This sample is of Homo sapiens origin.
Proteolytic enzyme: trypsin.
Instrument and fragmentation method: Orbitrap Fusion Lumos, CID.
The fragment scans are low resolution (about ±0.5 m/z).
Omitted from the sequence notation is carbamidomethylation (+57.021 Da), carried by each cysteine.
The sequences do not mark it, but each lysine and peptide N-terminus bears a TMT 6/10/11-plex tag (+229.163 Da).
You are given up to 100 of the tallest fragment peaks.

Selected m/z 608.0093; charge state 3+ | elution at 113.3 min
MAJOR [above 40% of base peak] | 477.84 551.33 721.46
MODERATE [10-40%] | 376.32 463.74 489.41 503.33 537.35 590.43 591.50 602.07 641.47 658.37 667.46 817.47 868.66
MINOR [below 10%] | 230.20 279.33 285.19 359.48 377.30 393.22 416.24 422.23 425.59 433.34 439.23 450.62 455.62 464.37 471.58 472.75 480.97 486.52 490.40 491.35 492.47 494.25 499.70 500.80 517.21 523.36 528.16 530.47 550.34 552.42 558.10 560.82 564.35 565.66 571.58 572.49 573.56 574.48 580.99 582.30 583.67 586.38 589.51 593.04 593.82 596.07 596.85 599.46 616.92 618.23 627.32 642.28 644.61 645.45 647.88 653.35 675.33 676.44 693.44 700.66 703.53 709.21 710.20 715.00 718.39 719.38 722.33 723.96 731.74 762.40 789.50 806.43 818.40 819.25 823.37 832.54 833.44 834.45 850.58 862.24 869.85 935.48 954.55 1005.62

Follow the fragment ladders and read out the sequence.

The precursor at m/z 608.0093, charge 3+, has a neutral mass of 1821.006 Da.

y series, C-terminal end first, starting from the mass of water plus a proton (19.018):
y1 376.32: +357.30 = K(+229.16)
y2 489.41: +113.09 = L/I
y3 590.43: +101.02 = T
y4 721.46: +131.03 = M
y5 868.66: +147.20 = F
y6 1005.62: +136.96 = H
The whole peptide (MH+) lies 816.39 above the last y ion, matching an open gap

b ladder, read from the N-terminal end, beginning with a proton (1.007):
b? 718.39: +717.38 = a gap that could be K(+229.16) + M, after taking off the terminal +229.16
b? 817.47: +99.08 = V
b? 954.55: +137.08 = H

Sequence with mass gaps: [717.38]VHFMTLK. Read L as L or I.

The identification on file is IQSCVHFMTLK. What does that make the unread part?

[TMT6plex]-IQSC[Carbamidomethyl] weighs 717.368, for the gap of 717.38.
Total: 1821.005 Da calculated, 1821.006 Da from the precursor.

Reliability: 99%
Interpreted peaks: 376.32 [y1]; 377.30 [y1 M+1]; 477.84 [b6²⁺]; 489.41 [y2]; 490.40 [y2 M+1]; 503.33 [y6²⁺]; 551.33 [b7²⁺]; 590.43 [y3]; 602.07 [precursor-H2O³⁺]; 616.92 [b8²⁺]; 658.37 [b9-H2O²⁺]; 667.46 [b9²⁺]; 715.00 [b10-H2O²⁺]; 718.39 [b4]; 719.38 [b4 M+1]; 721.46 [y4]; 722.33 [y4 M+1]; 723.96 [b10²⁺]; 817.47 [b5]; 818.40 [b5 M+1]; 868.66 [y5]; 869.85 [y5 M+1]; 954.55 [b6]; 1005.62 [y6]